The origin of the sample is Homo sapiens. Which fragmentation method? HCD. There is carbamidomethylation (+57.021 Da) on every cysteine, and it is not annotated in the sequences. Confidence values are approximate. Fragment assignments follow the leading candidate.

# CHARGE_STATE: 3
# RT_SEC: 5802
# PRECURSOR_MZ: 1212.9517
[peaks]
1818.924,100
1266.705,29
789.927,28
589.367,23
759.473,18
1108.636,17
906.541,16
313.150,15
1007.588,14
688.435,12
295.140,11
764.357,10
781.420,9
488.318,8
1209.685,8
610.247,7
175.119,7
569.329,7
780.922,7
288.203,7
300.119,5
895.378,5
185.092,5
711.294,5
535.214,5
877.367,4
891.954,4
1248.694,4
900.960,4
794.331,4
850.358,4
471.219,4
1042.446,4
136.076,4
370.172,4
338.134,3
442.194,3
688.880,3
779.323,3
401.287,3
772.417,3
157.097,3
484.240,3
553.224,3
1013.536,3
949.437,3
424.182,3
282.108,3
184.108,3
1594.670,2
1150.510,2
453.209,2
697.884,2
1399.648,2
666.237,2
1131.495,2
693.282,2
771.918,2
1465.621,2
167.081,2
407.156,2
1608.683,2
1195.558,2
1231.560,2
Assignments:
- y1, 175.119
- y2, 288.203
- y3, 401.287
- y4, 488.318
- y5, 589.367
- y6, 688.435
- y7, 759.473
- y8, 906.541
- y9, 1007.588
- y10, 1108.636
- y11, 1209.685
- y12, 1266.705
- y13^2, 697.884
- y15^2, 789.927
- y12-H2O, 1248.694
- y13-H2O^2, 688.880
- y15-H2O^2, 780.922
- y15-NH3^2, 781.420
- y17-NH3, 1818.924
- internal PS-CO, 157.097
- internal PS-H2O, 167.081
- internal PS, 185.092
- internal PSQ-H2O, 295.140
- internal PSQ, 313.150
- internal PSQG, 370.172
- internal QEPS, 442.194
- internal PSQGT, 471.219
- immonium Y, 136.076
Candidate: (carb)-QELPREKYLTWASRQEPSQGTTTFAVTSILR (probable)
Mods: carbamylation on the N-terminus
Molecular formula: C160H254N46O51
Calculated mass: 3635.8696 Da
Precursor error: -10.0 ppm
Intensity explained: 75%
Bond coverage: 14 of 30
Order not shown by the fragments: Q1-E16, P17-S18